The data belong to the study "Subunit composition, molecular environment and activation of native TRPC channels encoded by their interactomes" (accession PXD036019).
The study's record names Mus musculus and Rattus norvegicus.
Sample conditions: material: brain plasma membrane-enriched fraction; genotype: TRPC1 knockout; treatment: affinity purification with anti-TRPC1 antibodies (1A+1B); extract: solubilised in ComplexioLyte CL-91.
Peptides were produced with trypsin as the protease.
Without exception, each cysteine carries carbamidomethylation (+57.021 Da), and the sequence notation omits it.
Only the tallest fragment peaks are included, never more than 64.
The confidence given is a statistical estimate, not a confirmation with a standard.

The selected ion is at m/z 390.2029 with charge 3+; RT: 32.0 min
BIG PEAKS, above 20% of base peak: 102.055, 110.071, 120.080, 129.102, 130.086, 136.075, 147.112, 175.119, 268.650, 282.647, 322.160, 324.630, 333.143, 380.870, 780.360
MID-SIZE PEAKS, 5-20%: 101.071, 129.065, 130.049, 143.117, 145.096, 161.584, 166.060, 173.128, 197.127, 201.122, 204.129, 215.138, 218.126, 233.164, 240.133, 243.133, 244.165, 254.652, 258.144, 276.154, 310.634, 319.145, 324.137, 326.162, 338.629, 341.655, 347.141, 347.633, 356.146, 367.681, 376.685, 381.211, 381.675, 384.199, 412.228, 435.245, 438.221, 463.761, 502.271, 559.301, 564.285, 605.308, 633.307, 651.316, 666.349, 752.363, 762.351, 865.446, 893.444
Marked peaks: 147.112 is y1+ +K, 276.154 is y2+ +E, 605.308 is y5+ +SEL, 367.681 is y6++ +E, 502.271 is y8++ +RI, 166.060 is b1+ +[Formyl]-H, 322.160 is b2+ +R, 161.584 is b2++, 435.245 is b3+ +I, 218.126 is b3++, 564.285 is b4+ +E, 282.647 is b4++, 651.316 is b5+ +S, 326.162 is b5++, 780.360 is b6+ +E, 893.444 is b7+ +L, 129.102 is y1-H2O+, 130.086 is y1-NH3+, 258.144 is y2-H2O+, 633.307 is b5-H2O+, 762.351 is b6-H2O+, 381.675 is b6-H2O++, 438.221 is b7-H2O++, 752.363 is a6+, 865.446 is a7+, 384.199 is precursor-H2O+++, 215.138 is internal IE-CO, 243.133 is internal IE, 102.055 is Imm-E, 110.071 is Imm-H
Call: [Formyl]-HRIESELEK (strong, 90%)
Modifications: formylation on the N-terminus
Elemental formula: C49H81N15O18
Monoisotopic mass: 1167.5884 Da
Error: -1.3 ppm
Matched intensity: 58%
Bonds covered: 8 of 8
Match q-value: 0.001
Neutral mass: 1167.587 Da